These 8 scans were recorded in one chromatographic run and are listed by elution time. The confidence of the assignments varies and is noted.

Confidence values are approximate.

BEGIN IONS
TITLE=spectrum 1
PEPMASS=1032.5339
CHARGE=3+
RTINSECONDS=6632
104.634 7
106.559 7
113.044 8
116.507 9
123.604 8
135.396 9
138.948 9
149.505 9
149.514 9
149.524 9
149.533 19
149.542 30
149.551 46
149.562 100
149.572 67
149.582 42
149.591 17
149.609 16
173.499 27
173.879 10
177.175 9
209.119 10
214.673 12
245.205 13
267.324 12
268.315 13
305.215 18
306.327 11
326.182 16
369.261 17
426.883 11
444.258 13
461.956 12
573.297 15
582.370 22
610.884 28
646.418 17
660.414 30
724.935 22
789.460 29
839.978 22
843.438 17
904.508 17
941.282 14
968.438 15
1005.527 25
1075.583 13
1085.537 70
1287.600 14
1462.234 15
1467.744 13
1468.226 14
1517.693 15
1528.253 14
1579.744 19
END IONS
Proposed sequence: (tmtpro)-K(tmtpro)PSLEGVEETESN(deam)GGQAAQETPAR isolated at M+1
Confidence in the match: fairly high
Mods: a TMTpro tag on the N-terminus, a TMTpro tag on K1 and deamidation on N13 | Protein: Unconventional myosin-IXb (Myo9b, Q9QY06) | Measured neutral mass: 3094.580 Da (M+1 peak) | Order taken from the database: P2-E5, S12-N13, G14-Q16, A17-Q19, T21-R24
Fragment matches: [(305.215, "whole tag"), (326.182, "y3-NH3"), (369.261, "b1++"), (444.258, "y4"), (573.297, "y5"), (582.370, "b5++"), (610.884, "b6++"), (660.414, "b7++"), (724.935, "b8++"), (789.460, "b9++"), (839.978, "b10++"), (843.438, "y8"), (904.508, "b11++"), (1005.527, "b13++"), (1085.537, "y11"), (1287.600, "y13"), (1517.693, "y15")]

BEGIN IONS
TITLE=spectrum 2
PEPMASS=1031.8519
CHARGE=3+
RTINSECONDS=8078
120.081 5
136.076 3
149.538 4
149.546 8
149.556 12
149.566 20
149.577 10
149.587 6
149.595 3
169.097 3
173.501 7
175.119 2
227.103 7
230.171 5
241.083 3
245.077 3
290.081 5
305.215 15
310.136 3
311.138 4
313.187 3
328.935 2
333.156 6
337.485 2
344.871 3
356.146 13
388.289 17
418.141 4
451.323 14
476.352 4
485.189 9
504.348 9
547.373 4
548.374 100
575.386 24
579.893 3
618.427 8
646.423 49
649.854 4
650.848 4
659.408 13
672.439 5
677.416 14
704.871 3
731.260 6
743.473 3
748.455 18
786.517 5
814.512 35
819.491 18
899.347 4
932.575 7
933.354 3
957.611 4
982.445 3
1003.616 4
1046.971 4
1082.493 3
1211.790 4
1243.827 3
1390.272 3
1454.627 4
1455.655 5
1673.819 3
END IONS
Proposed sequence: K(tmtpro)AAAPAPEEEMDEC(cam)EQALAAEPK(tmtpro)
Confidence in the match: fairly high
Mods: a TMTpro tag on K1, carbamidomethylation on C14 and a TMTpro tag on K23 | Precursor error: +1.5 ppm | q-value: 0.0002 | Protein: Elongation factor 1-gamma (Eef1g, Q9D8N0) | Measured neutral mass: 3092.534 Da | Order taken from the database: K1-A2, P7-E10, M11-E13, C14-Q16
Fragment matches: [(169.097, "internal AP"), (227.103, "internal PE"), (245.077, "internal DE"), (290.081, "internal EC(cam)"), (305.215, "whole tag"), (313.187, "internal QAL"), (356.146, "internal PEE"), (418.141, "internal C(cam)EQ"), (451.323, "y1"), (476.352, "a2"), (485.189, "internal PEEE"), (504.348, "b2"), (548.374, "y2"), (575.386, "b3"), (618.427, "a4"), (646.423, "b4"), (649.854, "b10++"), (659.408, "y3-H2O"), (677.416, "y3"), (731.260, "internal PEEEMD"), (743.473, "b5"), (748.455, "y4"), (786.517, "a6"), (814.512, "b6"), (819.491, "y5"), (932.575, "y6"), (1003.616, "y7"), (1673.819, "b13")]

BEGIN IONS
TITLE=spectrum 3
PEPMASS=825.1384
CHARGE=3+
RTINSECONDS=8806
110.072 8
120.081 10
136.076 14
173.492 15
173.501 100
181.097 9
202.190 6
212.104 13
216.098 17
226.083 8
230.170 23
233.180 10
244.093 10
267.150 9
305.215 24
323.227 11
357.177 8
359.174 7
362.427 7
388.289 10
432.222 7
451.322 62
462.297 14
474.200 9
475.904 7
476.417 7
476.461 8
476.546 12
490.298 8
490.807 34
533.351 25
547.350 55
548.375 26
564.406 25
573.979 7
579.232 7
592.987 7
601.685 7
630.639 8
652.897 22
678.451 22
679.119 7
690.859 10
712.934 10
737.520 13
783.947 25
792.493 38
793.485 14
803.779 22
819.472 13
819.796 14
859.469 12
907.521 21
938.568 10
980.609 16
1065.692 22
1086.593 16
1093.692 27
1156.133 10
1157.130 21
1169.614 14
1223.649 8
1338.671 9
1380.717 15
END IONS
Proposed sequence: (tmtpro)-K(tmtpro)GEGLPNFDN(deam)NNIK(tmtpro)
Confidence in the match: medium
Other candidates: (tmtpro)-K(tmtpro)GEGLPNFDNN(deam)NIK(tmtpro) [very low]
The doubt is over which residue is modified.
Protein: DnaJ homolog subfamily B member 11 (Dnajb11, Q99KV1) | Measured neutral mass: 2472.393 Da
Fragment matches (best match): [(120.081, "imm. F"), (212.104, "internal PN"), (226.083, "internal GEG-H2O"), (244.093, "internal GEG"), (305.215, "whole tag"), (357.177, "internal GEGL"), (359.174, "internal PNF"), (451.322, "y1"), (462.297, "b3++"), (474.200, "internal PNFD"), (490.807, "b4++"), (547.350, "b5++"), (564.406, "y2"), (652.897, "b7++"), (678.451, "y3"), (690.859, "y9++"), (737.520, "b1"), (783.947, "b9++"), (792.493, "y4"), (907.521, "y5"), (980.609, "b4"), (1065.692, "a5"), (1093.692, "b5"), (1169.614, "y7"), (1380.717, "y9")]

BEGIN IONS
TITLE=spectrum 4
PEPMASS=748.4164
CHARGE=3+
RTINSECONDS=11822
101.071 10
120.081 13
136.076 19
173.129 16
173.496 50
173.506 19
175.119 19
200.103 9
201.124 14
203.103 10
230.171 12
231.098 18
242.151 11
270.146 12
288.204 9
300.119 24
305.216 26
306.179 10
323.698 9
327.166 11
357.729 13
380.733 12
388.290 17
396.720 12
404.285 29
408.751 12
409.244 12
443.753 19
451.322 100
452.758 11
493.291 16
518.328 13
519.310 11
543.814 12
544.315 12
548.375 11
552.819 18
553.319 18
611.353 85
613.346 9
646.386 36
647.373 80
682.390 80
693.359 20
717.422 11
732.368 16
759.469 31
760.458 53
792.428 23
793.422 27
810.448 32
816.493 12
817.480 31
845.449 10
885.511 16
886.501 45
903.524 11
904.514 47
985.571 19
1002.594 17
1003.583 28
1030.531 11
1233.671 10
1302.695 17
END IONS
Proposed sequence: (tmtpro)-VN(deam)QIGSVTESLQAC(cam)K(tmtpro)
Confidence in the match: very low
Other candidates: (tmtpro)-VNQ(deam)IGSVTESLQAC(cam)K(tmtpro) [very low]; (tmtpro)-VNQ(deam)IGSVTESIQAC(cam)K(tmtpro) [very low]
Measured neutral mass: 2242.227 Da
Fragment matches (best match): [(101.071, "imm. Q"), (173.129, "internal VT-CO"), (200.103, "internal QA"), (201.124, "internal VT"), (203.103, "internal TE-CO"), (231.098, "internal TE"), (242.151, "internal QI"), (305.216, "whole tag"), (306.179, "y2++"), (404.285, "b1"), (451.322, "y1"), (519.310, "b2"), (611.353, "y2"), (647.373, "b3"), (682.390, "y3"), (760.458, "b4"), (793.422, "y4-NH3"), (810.448, "y4"), (817.480, "b5"), (886.501, "b6-H2O"), (904.514, "b6"), (985.571, "b7-H2O"), (1003.583, "b7"), (1233.671, "b9"), (1302.695, "b10-H2O")]

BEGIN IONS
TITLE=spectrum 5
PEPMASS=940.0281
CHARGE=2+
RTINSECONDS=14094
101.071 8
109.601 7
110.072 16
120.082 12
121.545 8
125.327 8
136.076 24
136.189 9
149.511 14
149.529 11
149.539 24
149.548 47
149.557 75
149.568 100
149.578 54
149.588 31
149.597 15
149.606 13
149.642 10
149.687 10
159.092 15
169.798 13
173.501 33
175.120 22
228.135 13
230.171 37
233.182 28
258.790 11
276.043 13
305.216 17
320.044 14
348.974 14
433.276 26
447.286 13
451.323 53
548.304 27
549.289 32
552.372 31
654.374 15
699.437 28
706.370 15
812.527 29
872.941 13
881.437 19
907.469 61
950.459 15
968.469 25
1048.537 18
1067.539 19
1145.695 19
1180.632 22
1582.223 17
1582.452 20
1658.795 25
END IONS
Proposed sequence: (tmtpro)-QDGQ(deam)FSVLFTK(tmtpro)
Confidence in the match: fairly high
Mods: a TMTpro tag on the N-terminus, deamidation on Q4 and a TMTpro tag on K11 | Precursor error: +1.7 ppm | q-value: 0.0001 | Protein: Alpha-2-HS-glycoprotein (AHSG, P12763) | Measured neutral mass: 1878.042 Da | Order taken from the database: G3-Q4
Fragment matches: [(101.071, "imm. Q"), (120.082, "imm. F"), (305.216, "whole tag"), (433.276, "b1"), (451.323, "y1"), (548.304, "b2"), (552.372, "y2"), (699.437, "y3"), (812.527, "y4"), (881.437, "b5"), (950.459, "b6-H2O"), (968.469, "b6"), (1067.539, "b7"), (1145.695, "y7"), (1180.632, "b8")]

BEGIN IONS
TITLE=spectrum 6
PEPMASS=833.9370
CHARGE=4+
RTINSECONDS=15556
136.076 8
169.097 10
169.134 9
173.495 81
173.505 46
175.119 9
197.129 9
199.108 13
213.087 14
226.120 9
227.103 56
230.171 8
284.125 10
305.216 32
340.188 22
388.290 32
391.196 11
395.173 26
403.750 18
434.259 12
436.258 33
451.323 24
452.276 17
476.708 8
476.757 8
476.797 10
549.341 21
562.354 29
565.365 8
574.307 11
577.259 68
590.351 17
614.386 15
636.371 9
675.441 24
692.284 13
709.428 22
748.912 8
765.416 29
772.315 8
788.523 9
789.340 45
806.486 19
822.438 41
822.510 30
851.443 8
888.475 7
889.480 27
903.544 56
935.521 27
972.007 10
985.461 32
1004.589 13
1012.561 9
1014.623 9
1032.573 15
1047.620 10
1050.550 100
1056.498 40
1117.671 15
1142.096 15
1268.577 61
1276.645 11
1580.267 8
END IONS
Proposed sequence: (tmtpro)-MISEGLDPELLEK(tmtpro)PDAPVPN(deam)GESER isolated at M+1
Confidence in the match: fairly high
Mods: a TMTpro tag on the N-terminus, a TMTpro tag on K13 and deamidation on N20 | Protein: WASH complex subunit 3 (Washc3, Q9CR27) | Measured neutral mass: 3331.719 Da (M+1 peak) | Order taken from the database: P8-E9, L11-K13, P14-D15, P17-V18, G21-E22, S23-E24
Fragment matches: [(169.097, "internal AP"), (169.134, "internal PV-CO"), (175.119, "y1"), (197.129, "internal PV"), (199.108, "internal PE-CO"), (213.087, "internal DP"), (227.103, "internal PE"), (284.125, "internal PDA"), (305.216, "whole tag"), (340.188, "internal PEL"), (391.196, "y3"), (395.173, "y7++"), (436.258, "b1"), (549.341, "b2"), (562.354, "internal EK(tmtpro)"), (577.259, "y5"), (636.371, "b3"), (675.441, "internal LEK(tmtpro)"), (692.284, "y6"), (765.416, "b4"), (772.315, "y7-NH3"), (788.523, "internal LLEK(tmtpro)"), (789.340, "y7"), (822.438, "b5"), (935.521, "b6"), (972.007, "y15++"), (985.461, "y9"), (1014.623, "internal PELLEK(tmtpro)"), (1050.550, "b7"), (1056.498, "y10"), (1268.577, "y12"), (1276.645, "b9")]

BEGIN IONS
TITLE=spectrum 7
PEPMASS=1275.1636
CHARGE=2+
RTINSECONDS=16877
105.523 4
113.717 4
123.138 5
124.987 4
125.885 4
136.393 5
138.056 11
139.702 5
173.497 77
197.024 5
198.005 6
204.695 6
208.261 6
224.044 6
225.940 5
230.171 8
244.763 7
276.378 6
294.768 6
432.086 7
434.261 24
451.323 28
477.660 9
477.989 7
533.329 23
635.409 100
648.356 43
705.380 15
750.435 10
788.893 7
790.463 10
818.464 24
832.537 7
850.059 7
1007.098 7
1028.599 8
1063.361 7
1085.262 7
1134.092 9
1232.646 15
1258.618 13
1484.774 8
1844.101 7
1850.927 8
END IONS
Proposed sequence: (tmtpro)-EVN(deam)GLPIMESNYFDPSK(tmtpro)
Confidence in the match: high
Mods: a TMTpro tag on the N-terminus, deamidation on N3 and a TMTpro tag on K17 | Precursor error: +4.3 ppm | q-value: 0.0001 | Protein: NADH dehydrogenase [ubiquinone] 1 beta subcomplex subunit 11, mitochondrial (Ndufb11, O09111) | Measured neutral mass: 2548.313 Da | Order taken from the database: P6-I7, M8-F13, P15-S16
Fragment matches: [(434.261, "b1"), (451.323, "y1"), (533.329, "b2"), (635.409, "y3"), (648.356, "b3"), (705.380, "b4"), (750.435, "y4"), (790.463, "a5"), (818.464, "b5"), (1028.599, "b7")]

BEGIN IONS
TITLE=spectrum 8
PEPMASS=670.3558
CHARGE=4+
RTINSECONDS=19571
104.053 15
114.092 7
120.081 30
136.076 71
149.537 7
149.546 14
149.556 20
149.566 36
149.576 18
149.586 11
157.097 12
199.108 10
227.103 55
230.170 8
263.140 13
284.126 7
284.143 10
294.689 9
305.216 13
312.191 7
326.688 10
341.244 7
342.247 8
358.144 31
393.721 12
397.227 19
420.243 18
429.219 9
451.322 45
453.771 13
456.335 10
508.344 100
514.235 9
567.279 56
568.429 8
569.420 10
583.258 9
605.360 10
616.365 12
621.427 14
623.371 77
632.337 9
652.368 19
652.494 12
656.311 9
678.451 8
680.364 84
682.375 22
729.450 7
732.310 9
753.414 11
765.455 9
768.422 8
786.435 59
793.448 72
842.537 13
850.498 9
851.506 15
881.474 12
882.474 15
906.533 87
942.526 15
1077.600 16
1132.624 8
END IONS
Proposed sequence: (tmtpro)-DM(ox)IILPEMVGSMVGVYN(deam)GK(tmtpro)
Confidence in the match: high
Mods: a TMTpro tag on the N-terminus, oxidation on M2, deamidation on N17 and a TMTpro tag on K19 | Precursor error: -3.2 ppm | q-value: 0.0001 | Protein: Small ribosomal subunit protein uS19 (Rps15, P62843) | Measured neutral mass: 2677.394 Da | Order taken from the database: P6-E7, M8-V13, G14-V15
Fragment matches: [(104.053, "imm. M"), (136.076, "imm. Y"), (157.097, "internal VG"), (199.108, "internal PE-CO"), (227.103, "internal PE"), (263.140, "internal VY"), (305.216, "whole tag"), (312.191, "y3++"), (358.144, "internal PEM"), (393.721, "y4++"), (420.243, "b1"), (451.322, "y1"), (508.344, "y2"), (514.235, "internal PEMVG"), (567.279, "b2"), (605.360, "y3-H2O"), (616.365, "b3-CH4SO"), (623.371, "y3"), (652.368, "a3"), (680.364, "b3"), (729.450, "b4-CH4SO"), (765.455, "a4"), (768.422, "y4-H2O"), (786.435, "y4"), (793.448, "b4"), (842.537, "b5-CH4SO"), (906.533, "b5"), (942.526, "y6"), (1132.624, "b7")]

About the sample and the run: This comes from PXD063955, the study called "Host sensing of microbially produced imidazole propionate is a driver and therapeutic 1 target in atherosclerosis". Biological source: Mus musculus. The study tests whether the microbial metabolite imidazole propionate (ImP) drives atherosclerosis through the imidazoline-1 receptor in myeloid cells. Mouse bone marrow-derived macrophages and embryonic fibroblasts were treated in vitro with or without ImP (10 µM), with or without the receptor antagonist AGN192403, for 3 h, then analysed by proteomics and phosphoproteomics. For digestion, trypsin was used. Spectra were acquired by HCD fragmentation; the instrument was Orbitrap Fusion.